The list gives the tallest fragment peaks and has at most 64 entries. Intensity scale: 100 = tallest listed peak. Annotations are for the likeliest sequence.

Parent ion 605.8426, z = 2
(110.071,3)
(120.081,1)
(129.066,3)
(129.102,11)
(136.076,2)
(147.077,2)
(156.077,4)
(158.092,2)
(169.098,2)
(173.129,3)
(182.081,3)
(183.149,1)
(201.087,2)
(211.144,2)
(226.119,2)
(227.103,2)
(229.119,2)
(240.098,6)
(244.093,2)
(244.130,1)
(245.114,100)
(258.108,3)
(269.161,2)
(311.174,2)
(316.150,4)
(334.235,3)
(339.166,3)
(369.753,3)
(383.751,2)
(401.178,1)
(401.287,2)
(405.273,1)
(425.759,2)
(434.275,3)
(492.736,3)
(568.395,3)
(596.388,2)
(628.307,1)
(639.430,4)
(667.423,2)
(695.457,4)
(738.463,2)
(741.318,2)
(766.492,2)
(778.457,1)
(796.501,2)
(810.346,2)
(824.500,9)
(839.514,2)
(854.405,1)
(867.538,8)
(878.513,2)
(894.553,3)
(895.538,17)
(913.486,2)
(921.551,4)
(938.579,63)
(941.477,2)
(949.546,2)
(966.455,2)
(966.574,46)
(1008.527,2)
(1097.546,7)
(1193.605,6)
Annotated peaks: 169.098 internal-AP; 183.149 internal-PL-CO; 201.087 internal-EA; 211.144 internal-PL; 227.103 y2-H2O; 229.119 internal-VE; 245.114 y2; 316.150 y3; 568.395 a5; 596.388 b5; 695.457 b6; 796.501 a7; 824.500 b7; 867.538 a8; 878.513 b8-NH3; 895.538 b8; 938.579 a9; 949.546 b9-NH3; 966.574 b9
Peptide: RKTPLVEAAPE (confidence 98%)
Calculated monoisotopic mass: 1209.6717 Da
Precursor error: -0.9 ppm
Matched intensity: 69%
Termini: one end was not made by the enzyme
Order not shown by the fragments: R1-L5, P10-E11

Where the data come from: Sample organism: Caenorhabditis elegans. The sample: strain: syp-4::ha(ie29); gfp::cosa-1(meIs8); genotype: HA-tagged SYP-4, GFP-tagged COSA-1; material: meiotic nuclei from germline; time: young adult (48 hours after L1); medium: peptone-enriched nematode growth medium with E. coli OP50; treatment: bait: anti-HA antibody (SYP-4::HA); extract: anti-HA immunoprecipitation, in-gel digestion. The protease used was chymotrypsin.